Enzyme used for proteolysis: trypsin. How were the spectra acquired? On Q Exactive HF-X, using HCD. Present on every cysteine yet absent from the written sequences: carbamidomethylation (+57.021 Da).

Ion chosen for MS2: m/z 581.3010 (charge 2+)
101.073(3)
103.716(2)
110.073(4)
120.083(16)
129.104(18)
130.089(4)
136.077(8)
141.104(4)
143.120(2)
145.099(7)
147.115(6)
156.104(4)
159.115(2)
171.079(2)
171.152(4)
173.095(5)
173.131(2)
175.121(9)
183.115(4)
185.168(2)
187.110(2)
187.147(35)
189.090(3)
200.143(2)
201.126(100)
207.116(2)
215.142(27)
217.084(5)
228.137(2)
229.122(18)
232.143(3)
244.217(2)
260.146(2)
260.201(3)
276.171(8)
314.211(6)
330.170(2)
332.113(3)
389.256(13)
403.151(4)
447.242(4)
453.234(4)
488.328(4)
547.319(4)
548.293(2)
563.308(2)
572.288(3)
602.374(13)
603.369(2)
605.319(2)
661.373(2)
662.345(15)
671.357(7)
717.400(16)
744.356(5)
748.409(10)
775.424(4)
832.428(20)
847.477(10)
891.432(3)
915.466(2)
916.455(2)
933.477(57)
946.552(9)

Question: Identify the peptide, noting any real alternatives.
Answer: DITDDNVLTR, probability 0.99

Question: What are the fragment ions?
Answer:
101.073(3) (?)
103.716(2) (?)
110.073(4) (?)
120.083(16) (?)
129.104(18) (?)
130.089(4) (?)
136.077(8) (?)
141.104(4) (?)
143.120(2) (?)
145.099(7) (?)
147.115(6) (?)
156.104(4) (?)
159.115(2) (?)
171.079(2) (?)
171.152(4) (?)
173.095(5) (?)
173.131(2) (?)
175.121(9) (y1)
183.115(4) (?)
185.168(2) (?)
187.110(2) (?)
187.147(35) (?)
189.090(3) (int TD-CO)
200.143(2) (?)
201.126(100) (a2)
207.116(2) (?)
215.142(27) (?)
217.084(5) (int TD)
228.137(2) (?)
229.122(18) (b2)
232.143(3) (?)
244.217(2) (?)
260.146(2) (?)
260.201(3) (?)
276.171(8) (y2)
314.211(6) (?)
330.170(2) (b3)
332.113(3) (int TDD)
389.256(13) (y3)
403.151(4) (?)
447.242(4) (?)
453.234(4) (?)
488.328(4) (y4)
547.319(4) (?)
548.293(2) (?)
563.308(2) (?)
572.288(3) (precursor-H2O++)
602.374(13) (y5)
603.369(2) (?)
605.319(2) (?)
661.373(2) (?)
662.345(15) (?)
671.357(7) (?)
717.400(16) (y6)
744.356(5) (?)
748.409(10) (?)
775.424(4) (?)
832.428(20) (y7)
847.477(10) (?)
891.432(3) (?)
915.466(2) (y8-H2O)
916.455(2) (y8-NH3)
933.477(57) (y8)
946.552(9) (?)
Probably mixed in: TLVVSLTHYK, charge 2, m/z 580.85; its peaks: 147.115 = y1 | 215.142 = b2 | 314.211 = b3 | 447.242 = y3 | 548.293 = y4 | 661.373 = y5 | 748.409 = y6 | 847.477 = y7 | 946.552 = y8